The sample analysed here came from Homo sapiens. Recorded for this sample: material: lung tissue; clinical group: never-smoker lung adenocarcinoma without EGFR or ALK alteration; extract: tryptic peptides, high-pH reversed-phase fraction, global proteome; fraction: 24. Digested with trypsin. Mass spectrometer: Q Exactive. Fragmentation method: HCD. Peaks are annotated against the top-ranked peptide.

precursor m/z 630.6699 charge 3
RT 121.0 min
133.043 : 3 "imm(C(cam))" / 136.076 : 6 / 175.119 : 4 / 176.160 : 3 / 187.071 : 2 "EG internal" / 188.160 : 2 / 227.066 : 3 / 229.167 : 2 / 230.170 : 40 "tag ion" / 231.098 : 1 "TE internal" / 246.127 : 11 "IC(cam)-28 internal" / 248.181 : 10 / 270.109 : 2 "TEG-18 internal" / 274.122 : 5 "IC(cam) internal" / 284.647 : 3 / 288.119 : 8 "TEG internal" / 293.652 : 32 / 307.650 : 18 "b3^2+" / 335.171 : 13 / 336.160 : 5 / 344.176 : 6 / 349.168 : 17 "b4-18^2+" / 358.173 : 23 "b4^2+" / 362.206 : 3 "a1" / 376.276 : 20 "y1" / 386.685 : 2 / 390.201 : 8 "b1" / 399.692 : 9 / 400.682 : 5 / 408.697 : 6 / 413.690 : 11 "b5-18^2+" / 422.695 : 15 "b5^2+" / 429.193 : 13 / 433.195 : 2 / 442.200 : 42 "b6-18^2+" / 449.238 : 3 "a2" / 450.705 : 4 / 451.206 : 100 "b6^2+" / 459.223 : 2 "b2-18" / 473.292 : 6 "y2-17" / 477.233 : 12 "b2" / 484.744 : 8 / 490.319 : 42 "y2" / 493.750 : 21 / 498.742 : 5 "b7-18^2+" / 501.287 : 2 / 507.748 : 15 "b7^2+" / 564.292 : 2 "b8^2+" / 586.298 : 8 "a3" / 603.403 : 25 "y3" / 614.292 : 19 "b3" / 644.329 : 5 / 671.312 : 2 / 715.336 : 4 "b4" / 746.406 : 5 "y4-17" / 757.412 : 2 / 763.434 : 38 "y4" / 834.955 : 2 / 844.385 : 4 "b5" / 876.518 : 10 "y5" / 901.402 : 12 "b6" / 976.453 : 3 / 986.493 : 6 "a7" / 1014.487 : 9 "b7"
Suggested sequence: (tmt)-C(cam)SHTEGLIC(cam)LNK(tmt) (confidence 0.99)
Modified residues: a TMT 6/10/11-plex tag on the N-terminus, carbamidomethylation on C1, carbamidomethylation on C9 and a TMT 6/10/11-plex tag on K12
Chemical formula: C74[13C]8H138N20[15N]2O24S2
Theoretical neutral mass: 1888.9905 Da
Mass error: -1.4 ppm
Intensity explained: 76%
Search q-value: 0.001
Protein match: Mucin-5AC (MUC5AC, P98088)
Species: Homo sapiens
Specificity: one end was not made by the enzyme